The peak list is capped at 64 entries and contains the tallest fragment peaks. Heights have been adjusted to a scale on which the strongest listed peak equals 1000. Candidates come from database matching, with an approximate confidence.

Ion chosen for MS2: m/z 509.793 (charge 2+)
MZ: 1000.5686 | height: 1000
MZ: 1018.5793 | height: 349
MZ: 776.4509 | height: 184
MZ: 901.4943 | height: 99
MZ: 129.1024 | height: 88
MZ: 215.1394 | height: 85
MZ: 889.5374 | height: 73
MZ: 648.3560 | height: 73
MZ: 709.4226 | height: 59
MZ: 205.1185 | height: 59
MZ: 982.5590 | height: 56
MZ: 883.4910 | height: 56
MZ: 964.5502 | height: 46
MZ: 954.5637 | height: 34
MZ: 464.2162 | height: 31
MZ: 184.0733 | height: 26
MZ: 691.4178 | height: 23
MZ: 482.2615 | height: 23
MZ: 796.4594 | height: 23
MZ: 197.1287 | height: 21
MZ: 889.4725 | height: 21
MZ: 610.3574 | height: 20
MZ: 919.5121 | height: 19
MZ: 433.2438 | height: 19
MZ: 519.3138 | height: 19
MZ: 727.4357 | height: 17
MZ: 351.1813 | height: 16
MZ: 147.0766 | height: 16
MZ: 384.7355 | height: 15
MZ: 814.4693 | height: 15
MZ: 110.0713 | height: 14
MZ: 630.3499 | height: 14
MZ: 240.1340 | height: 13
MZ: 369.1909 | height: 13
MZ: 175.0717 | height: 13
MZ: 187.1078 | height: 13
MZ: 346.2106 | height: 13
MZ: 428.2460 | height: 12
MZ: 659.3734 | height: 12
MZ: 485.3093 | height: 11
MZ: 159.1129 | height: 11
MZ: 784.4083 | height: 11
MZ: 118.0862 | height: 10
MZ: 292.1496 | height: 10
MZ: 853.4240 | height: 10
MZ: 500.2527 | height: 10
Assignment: ELKEKVSSV - 0.99
Modified residues: none
Molecular formula: C44H79N11O16
Calculated mass: 1017.5706 Da
Matched intensity: 44%
Bonds covered: 7 of 8
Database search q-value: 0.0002
Protein match: Zinc finger CCCH domain-containing protein 13 (ZC3H13, Q5T200)
Protein positions: 909-917
Protein's organism: Homo sapiens
Observed mass: 1017.571 Da
Order taken from the database: K5-V6
Annotation:
  118.0862 y1
  187.1078 y2-H2O
  205.1185 y2
  215.1394 a2
  292.1496 y3
  482.2615 b4-H2O
  485.3093 int KEKV
  519.3138 y5
  610.3574 b5-H2O
  630.3499 y6-H2O
  648.3560 y6
  709.4226 b6-H2O
  727.4357 b6
  776.4509 y7
  796.4594 b7-H2O
  814.4693 b7
  883.4910 b8-H2O
  889.5374 y8
  901.4943 b8
  1018.5793 prec

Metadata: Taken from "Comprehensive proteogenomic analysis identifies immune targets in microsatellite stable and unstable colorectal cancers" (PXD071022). Sampled organism(s): Homo sapiens. Sample conditions: material: primary tumor tissue (colon); clinical group: colorectal adenocarcinoma; extract: HLA class I peptides (W6/32 immunoprecipitation). Digestion protocol: none (no protease). Source instrument: Orbitrap Ascend.